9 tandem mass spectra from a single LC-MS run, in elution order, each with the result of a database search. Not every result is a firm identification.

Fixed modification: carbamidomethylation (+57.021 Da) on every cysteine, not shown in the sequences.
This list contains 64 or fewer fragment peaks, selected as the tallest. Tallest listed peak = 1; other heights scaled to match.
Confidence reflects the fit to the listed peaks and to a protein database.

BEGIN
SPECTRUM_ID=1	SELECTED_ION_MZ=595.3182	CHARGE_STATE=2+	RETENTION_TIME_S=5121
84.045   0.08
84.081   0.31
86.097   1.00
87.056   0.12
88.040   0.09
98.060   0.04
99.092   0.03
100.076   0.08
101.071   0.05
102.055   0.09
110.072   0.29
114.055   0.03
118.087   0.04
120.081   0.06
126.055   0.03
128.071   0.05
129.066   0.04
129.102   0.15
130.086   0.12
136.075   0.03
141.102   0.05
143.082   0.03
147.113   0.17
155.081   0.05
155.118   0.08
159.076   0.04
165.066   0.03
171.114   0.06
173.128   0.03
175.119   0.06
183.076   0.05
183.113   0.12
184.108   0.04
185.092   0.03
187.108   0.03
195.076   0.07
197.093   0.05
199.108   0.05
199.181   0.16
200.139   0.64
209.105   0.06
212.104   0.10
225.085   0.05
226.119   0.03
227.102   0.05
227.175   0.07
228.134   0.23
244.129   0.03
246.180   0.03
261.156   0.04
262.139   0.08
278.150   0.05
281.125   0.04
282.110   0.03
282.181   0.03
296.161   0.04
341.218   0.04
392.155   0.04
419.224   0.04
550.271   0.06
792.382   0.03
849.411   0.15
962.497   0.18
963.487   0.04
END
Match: NIIGLQ[+0.9840]MGTNK
Match probability: 98%
Not ruled out: -
Formula: C50H88N14O17S
Calculated mass: 1188.6173 Da
Intensity explained: 60%
Ions assigned:
imm(K-NH3)	84.08
imm(L/I)	86.10
a1	87.06
y1-H2O	129.10
y1-NH3	130.09
y1	147.11
int GT	159.08
int IG	171.11
int II-CO	199.18
a2	200.14
int II	227.18
b2	228.13
y2-NH3	244.13
y2	261.16
b3	341.22
y4	419.22
y5	550.27
y7	792.38
y8	849.41
y9	962.50

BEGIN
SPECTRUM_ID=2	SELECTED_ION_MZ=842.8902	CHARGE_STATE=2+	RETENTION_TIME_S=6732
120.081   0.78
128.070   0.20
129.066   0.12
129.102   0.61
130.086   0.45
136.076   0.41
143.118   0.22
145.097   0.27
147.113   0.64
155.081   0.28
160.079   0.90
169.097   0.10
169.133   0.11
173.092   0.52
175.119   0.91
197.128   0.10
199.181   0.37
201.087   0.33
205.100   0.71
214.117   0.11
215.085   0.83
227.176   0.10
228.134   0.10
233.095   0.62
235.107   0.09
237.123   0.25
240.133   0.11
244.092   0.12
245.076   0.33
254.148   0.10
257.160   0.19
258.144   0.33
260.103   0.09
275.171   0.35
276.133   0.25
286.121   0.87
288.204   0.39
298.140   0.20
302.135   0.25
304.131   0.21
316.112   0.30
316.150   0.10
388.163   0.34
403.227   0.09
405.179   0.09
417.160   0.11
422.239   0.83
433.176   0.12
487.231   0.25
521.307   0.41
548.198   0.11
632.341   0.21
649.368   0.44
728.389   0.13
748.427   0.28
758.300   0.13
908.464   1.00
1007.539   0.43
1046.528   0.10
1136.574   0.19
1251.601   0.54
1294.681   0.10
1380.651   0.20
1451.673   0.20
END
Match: MTAEDEVCVQVFQK via the M+1 peak
Match probability: 99%
Not ruled out: -
Formula: C71H114N18O25S2
Calculated mass: 1682.7644 Da
Intensity explained: 73%
Ions assigned:
imm(F)	120.08
y1-H2O	129.10
y1-NH3	130.09
int TA-CO	145.10
y1	147.11
int TA-H2O	155.08
int TA	173.09
int AE	201.09
a2	205.10
b2-H2O	215.09
int VQ	228.13
b2	233.10
int ED	245.08
y2-H2O	257.16
y2-NH3	258.14
y2	275.17
a3	276.13
b3-H2O	286.12
int TAE	302.14
b3	304.13
int AED	316.11
int CVQ	388.16
a4	405.18
int TAED	417.16
y3	422.24
b4	433.18
int VCVQ	487.23
y4	521.31
b5	548.20
y5-NH3	632.34
y5	649.37
y6	748.43
b7-H2O	758.30
y7	908.46
y8	1007.54
y9	1136.57
y10	1251.60
y11	1380.65
y12	1451.67

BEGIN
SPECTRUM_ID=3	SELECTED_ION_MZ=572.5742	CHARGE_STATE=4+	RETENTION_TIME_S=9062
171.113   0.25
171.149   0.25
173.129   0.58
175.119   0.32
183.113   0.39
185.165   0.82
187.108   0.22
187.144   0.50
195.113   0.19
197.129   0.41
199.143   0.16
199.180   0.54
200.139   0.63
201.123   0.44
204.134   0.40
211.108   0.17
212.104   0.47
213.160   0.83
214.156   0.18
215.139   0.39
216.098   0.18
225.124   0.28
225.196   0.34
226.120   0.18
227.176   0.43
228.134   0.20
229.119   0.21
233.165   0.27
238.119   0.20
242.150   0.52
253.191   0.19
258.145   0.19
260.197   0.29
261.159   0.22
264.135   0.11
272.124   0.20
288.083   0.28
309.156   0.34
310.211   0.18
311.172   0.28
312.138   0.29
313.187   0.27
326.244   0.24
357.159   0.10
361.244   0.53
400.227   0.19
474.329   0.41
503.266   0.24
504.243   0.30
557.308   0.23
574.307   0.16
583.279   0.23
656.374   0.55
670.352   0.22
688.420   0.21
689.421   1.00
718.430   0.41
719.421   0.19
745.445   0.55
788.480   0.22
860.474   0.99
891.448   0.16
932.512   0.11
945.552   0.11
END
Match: KM[+15.9949]AGVAKPNVTISIN[+0.9840]GDVITIK via the M+1 peak
Match probability: 90%
Not ruled out: -
Formula: C100H176N26O32S
Calculated mass: 2285.2665 Da
Intensity explained: 23%
Ions assigned:
y2	260.20
y3	361.24
b8 2+	400.23
y4	474.33
b5	503.27
b11 2+	557.31
b6	574.31
y6	688.42
y6 isotope	689.42
y7	745.45
y8	860.47

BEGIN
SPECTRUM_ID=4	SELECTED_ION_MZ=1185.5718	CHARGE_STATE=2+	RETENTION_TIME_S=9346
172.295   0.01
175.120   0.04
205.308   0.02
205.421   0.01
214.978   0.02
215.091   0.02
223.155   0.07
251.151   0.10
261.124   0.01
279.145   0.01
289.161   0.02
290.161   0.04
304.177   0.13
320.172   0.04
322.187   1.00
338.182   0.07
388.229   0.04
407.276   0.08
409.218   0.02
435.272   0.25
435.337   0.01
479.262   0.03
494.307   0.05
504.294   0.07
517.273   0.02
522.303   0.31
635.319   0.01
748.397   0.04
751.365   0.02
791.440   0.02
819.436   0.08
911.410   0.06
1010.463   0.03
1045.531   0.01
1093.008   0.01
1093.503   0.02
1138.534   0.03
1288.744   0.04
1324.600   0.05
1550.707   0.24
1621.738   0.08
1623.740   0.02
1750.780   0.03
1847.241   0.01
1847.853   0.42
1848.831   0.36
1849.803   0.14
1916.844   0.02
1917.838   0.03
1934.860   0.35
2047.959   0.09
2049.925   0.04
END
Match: ALHISPEAPEWQVCSFEVNR via the M+1 peak
Match probability: 99%
Not ruled out: -
Formula: C105H157N29O32S
Calculated mass: 2368.1270 Da
Intensity explained: 82%
Ions assigned:
y1	175.12
int LH-CO	223.16
int LH	251.15
y2	289.16
b3-H2O	304.18
int HIS-H2O	320.17
b3	322.19
int HIS	338.18
y3	388.23
a4	407.28
b4	435.27
a5	494.31
b5-H2O	504.29
y4	517.27
b5	522.30
b7	748.40
y6	751.37
a8	791.44
b8	819.44
y7	911.41
y8	1010.46
b10	1045.53
y18 2+	1093.01
y18 2+ isotope	1093.50
y9	1138.53
y10	1324.60
y12	1550.71
y13	1621.74
y14	1750.78
y15	1847.85
y16-H2O	1916.84
y16-NH3	1917.84
y16	1934.86
y17	2047.96

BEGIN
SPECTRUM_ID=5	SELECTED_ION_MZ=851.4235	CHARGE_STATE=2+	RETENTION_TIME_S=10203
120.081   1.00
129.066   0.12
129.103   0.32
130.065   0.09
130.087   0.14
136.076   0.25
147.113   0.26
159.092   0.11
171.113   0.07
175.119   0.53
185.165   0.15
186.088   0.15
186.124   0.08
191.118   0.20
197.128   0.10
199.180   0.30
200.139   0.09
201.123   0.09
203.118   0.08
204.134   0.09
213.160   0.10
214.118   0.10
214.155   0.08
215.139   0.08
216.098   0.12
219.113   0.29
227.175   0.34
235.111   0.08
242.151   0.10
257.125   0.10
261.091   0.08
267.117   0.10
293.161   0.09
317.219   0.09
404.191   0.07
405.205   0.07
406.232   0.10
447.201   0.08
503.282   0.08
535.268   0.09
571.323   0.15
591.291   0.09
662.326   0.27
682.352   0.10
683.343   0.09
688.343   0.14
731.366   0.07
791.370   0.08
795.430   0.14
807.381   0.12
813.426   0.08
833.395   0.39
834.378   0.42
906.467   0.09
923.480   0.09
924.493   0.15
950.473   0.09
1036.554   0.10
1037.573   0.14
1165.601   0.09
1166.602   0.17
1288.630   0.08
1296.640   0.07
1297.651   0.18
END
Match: FAGQMEIQLFETSAK via the M+2 peak
Match probability: 99%
Not ruled out: -
Formula: C76H118N18O24S
Calculated mass: 1698.8287 Da
Intensity explained: 38%
Ions assigned:
imm(F)	120.08
y1-H2O	129.10
y1-NH3	130.09
y1	147.11
a2	191.12
y2-H2O	200.14
y2-NH3	201.12
b2	219.11
int AGQ	257.13
b4	404.19
y4	406.23
y5	535.27
y6	682.35
y7	795.43
y8-NH3	906.47
y8	923.48
y9	1036.55
y10	1165.60
y10 isotope	1166.60
y11	1296.64
y11 isotope	1297.65

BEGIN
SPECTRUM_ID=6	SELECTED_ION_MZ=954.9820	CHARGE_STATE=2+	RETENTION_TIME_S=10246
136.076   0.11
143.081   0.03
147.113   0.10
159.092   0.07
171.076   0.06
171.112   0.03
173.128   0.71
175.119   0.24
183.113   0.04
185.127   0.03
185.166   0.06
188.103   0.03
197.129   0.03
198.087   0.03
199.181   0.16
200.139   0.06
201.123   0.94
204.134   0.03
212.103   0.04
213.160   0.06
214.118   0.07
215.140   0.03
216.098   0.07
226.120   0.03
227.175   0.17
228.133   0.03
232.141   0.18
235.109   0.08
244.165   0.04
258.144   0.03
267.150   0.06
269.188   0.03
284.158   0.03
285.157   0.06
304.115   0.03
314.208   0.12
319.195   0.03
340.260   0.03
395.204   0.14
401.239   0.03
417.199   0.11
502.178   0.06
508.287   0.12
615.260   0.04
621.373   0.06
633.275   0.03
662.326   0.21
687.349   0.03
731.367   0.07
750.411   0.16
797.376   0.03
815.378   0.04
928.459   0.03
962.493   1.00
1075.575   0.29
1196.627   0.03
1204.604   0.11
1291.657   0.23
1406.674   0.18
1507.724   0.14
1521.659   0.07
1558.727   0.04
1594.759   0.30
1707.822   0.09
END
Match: TVISTDSELPDELLYGR via the M+1 peak
Match probability: 99%
Not ruled out: -
Formula: C83H134N20O31
Calculated mass: 1906.9524 Da
Intensity explained: 74%
Ions assigned:
imm(Y)	136.08
a2	173.13
y1	175.12
b2-H2O	183.11
int VI-CO	185.17
int LL-CO	199.18
b2	201.12
int VI	213.16
int LL	227.18
y2	232.14
int STD	304.12
b3	314.21
y3	395.20
b4	401.24
int ISTD	417.20
y4	508.29
y5	621.37
y6	750.41
b8-H2O	815.38
b9-H2O	928.46
y8	962.49
y9	1075.58
y11	1291.66
y12	1406.67
y13	1507.72
y14	1594.76

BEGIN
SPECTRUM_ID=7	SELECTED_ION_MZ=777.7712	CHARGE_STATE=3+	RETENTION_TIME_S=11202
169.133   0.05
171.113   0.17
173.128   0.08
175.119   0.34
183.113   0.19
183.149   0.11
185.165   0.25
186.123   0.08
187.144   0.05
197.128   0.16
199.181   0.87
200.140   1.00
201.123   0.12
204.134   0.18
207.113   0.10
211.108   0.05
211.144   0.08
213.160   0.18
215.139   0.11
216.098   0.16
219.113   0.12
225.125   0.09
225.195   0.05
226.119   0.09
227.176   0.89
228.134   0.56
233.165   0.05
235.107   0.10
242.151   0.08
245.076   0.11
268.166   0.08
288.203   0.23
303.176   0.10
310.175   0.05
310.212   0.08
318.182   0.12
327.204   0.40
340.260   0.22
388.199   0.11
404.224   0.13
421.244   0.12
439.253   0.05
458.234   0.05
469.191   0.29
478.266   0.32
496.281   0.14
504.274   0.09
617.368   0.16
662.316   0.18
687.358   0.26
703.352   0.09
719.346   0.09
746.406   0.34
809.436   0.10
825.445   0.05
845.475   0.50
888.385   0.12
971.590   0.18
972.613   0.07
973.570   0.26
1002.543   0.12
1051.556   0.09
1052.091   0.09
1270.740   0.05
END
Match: NLVAFVSQEAGNKPVLLAM[+15.9949]ALK via the M+2 peak
Match probability: 40%
Not ruled out: NLVAFVSQ[+0.9840]EAGNKPVLLAM[+15.9949]ALK via the M+1 peak (15%); NLVAFVSQEAGN[+0.9840]KPVLLAM[+15.9949]ALK via the M+1 peak (5%)
Deamidation and a 13C precursor both add about 1 Da.
Ions assigned, taking the likeliest candidate:
a2	200.14
b2-NH3	211.11
b2	228.13
b3-NH3	310.18
int PVL	310.21
int VAF	318.18
b3	327.20
y4	478.27
b16-H2O 2+	825.45
y9	971.59
y12	1270.74

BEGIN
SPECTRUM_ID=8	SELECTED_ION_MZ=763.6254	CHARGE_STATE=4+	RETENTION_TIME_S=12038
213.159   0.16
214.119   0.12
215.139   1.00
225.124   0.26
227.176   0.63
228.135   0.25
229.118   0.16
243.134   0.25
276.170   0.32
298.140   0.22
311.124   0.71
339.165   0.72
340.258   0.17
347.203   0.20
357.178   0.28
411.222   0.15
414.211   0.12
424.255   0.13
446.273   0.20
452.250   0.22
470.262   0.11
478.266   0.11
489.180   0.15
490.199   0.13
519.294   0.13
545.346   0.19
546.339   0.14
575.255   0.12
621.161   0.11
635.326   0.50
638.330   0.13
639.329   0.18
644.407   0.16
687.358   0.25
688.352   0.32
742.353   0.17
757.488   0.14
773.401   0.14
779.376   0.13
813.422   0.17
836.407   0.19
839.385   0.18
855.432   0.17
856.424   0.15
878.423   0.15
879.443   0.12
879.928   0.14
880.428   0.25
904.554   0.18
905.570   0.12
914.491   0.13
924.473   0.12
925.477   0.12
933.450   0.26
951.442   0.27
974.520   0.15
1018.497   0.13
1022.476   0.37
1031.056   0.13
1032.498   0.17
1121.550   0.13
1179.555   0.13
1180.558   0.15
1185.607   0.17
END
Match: VPYDDFPVVFLPPYESPPAWVPPHER via the M+1 peak
Match probability: 45%
Not ruled out: -
Ions assigned:
y5	635.33
y15 2+	879.93
y15 2+ isotope	880.43
b8	933.45
b9	1032.50
b10	1179.56
b10 isotope	1180.56
y10	1185.61

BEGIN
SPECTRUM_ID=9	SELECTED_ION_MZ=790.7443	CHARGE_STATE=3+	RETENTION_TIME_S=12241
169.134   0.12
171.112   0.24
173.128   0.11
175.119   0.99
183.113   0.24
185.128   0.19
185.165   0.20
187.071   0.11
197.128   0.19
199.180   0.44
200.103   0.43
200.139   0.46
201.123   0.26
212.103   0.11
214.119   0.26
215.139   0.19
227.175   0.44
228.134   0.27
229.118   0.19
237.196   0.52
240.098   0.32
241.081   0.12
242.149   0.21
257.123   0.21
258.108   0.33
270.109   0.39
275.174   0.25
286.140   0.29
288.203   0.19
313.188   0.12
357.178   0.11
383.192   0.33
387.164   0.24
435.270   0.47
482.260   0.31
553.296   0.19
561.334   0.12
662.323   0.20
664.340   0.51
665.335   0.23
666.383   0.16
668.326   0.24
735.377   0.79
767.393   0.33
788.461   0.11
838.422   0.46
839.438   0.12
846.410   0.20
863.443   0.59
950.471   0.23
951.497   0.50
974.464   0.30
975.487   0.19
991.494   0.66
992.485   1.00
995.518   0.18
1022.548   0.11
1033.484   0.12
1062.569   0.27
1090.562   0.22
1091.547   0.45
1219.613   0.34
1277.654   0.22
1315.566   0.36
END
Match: VGEPGDLVALAQQ[+0.9840]VQQANDFIR via the M+1 peak
Match probability: 50%
Not ruled out: VGEPGDLVALAQQVQ[+0.9840]QANDFIR via the M+1 peak (20%); VGEPGDLVALAQQVQQANDFIR via the M+2 peak (10%); VGEPGDLVALAQ[+0.9840]QVQQANDFIR via the M+1 peak (5%)
Deamidation and a 13C precursor both add about 1 Da.
Ions assigned, taking the likeliest candidate:
int VA	171.11
y1	175.12
int AL	185.13
int GE	187.07
int AQ	200.10
int VQ-CO	200.14
int DL-CO	201.12
int VQ	228.13
int DL	229.12
int QQ	257.12
int QQ[+0.9840]	258.11
int PGD	270.11
b3	286.14
y2	288.20
int LAQ	313.19
int QQ[+0.9840]V	357.18
b4	383.19
y3	435.27
int PGDLV	482.26
int PGDLVA	553.30
y5	664.34
y11-H2O 2+	665.34
b7	668.33
y6	735.38
b8	767.39
b9	838.42
y7-NH3	846.41
y7	863.44
y8-NH3	974.46
y8	991.49
b11	1022.55
y9	1090.56
y10	1219.61

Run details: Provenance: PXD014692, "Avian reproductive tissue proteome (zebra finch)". Species sampled: Taeniopygia guttata. Conditions of this sample: run type: fraction series; extract: RIPA buffer protein extract, SDS-PAGE in-gel tryptic digest. Protein cleavage by trypsin. Acquired on Q Exactive with HCD.